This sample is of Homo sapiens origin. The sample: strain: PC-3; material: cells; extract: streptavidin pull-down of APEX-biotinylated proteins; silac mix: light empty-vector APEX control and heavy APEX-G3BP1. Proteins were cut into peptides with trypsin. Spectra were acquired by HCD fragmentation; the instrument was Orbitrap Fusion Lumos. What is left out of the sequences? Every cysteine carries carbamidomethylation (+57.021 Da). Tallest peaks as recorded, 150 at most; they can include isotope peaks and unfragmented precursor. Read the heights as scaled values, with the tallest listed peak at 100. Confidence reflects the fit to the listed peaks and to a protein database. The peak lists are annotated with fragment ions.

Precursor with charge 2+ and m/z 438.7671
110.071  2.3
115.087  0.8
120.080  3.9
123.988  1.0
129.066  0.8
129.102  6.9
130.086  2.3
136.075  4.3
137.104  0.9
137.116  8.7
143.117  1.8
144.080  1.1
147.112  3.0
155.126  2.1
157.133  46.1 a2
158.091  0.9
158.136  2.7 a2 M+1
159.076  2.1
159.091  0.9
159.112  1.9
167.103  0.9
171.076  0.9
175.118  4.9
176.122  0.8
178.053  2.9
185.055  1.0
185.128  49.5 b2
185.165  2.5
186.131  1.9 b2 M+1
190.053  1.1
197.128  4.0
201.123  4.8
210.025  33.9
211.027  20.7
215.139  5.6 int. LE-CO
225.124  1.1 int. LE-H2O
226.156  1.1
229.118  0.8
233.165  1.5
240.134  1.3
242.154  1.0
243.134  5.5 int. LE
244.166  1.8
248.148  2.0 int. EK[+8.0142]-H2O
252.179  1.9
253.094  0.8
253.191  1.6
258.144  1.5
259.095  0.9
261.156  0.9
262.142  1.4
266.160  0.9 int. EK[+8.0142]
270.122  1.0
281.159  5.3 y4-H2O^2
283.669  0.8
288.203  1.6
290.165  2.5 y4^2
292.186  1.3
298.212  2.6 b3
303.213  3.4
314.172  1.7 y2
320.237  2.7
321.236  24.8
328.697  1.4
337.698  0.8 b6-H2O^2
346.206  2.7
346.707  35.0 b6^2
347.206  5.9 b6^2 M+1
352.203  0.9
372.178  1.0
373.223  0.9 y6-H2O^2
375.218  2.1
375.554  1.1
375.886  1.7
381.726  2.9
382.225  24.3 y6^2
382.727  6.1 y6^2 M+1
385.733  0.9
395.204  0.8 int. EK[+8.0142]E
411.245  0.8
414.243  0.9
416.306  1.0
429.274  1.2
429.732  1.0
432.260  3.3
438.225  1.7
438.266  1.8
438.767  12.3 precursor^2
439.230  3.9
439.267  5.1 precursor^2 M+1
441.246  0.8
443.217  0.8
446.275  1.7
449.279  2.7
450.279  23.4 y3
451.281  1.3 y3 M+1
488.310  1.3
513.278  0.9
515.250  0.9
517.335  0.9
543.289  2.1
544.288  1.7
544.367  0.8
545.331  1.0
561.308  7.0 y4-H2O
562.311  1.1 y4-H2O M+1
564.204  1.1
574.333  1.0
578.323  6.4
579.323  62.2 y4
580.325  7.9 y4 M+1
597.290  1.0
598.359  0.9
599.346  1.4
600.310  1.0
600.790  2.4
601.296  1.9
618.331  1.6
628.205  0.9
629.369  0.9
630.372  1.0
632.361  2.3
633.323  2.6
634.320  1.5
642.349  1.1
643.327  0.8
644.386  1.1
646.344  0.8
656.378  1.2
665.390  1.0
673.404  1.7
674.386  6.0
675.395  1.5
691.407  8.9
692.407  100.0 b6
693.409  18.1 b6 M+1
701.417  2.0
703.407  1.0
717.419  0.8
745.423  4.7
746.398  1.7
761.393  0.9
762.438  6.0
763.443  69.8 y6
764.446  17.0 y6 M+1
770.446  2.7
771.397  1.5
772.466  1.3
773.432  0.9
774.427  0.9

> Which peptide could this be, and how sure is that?
LALEK[+8.0142]ER[+10.0083] 99%

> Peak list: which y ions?
y2, y3, y4 and y6.